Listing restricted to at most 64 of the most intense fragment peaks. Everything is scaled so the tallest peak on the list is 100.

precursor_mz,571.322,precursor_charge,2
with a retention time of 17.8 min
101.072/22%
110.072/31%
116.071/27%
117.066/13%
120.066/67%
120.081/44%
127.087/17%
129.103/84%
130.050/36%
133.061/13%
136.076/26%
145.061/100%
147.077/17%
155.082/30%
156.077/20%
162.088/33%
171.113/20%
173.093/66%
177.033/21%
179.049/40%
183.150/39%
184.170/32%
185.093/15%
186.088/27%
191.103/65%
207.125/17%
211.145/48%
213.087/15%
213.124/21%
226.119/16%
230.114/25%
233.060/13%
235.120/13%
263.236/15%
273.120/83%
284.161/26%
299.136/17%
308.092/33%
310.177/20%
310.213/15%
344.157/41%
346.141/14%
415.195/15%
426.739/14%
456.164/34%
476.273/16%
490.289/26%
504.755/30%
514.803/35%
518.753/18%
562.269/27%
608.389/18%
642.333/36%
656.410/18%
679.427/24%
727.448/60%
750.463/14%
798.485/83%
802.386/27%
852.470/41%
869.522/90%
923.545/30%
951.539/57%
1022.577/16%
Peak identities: 120.066 is y1 +T, 191.103 is y2 +A, 656.410 is y6, 727.448 is y7 +A, 798.485 is y8 +A, 869.522 is y9 +A, 145.061 is b2 +SG, 273.120 is b3 +Q, 344.157 is b4 +A, 415.195 is b5 +A, 642.333 is b7 +AR, 852.470 is b9 +PL, 426.739 is b9^2, 951.539 is b10 +V, 476.273 is b10^2, 1022.577 is b11 +A, 173.093 is y2-18, 490.289 is y10-18^2, 117.066 is a2, 923.545 is a10, 171.113 is VA internal, 183.150 is PL-28 internal, 186.088 is GQ internal, 211.145 is PL internal, 310.213 is PLV internal, 101.072 is imm(Q)
Suggested sequence: SGQAAARPLVAT [confident, 99%]
Modified residues: none
Elemental formula: C48H84N16O16
Matched intensity: 54%
From protein: Cytochrome b-c1 complex subunit Rieske, mitochondrial (Uqcrfs1, Q9CR68)

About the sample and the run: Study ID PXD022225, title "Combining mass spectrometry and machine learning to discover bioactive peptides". The sample originates from Mus musculus. Which protease was used? None; the peptides were measured undigested. Fragmentation type: HCD.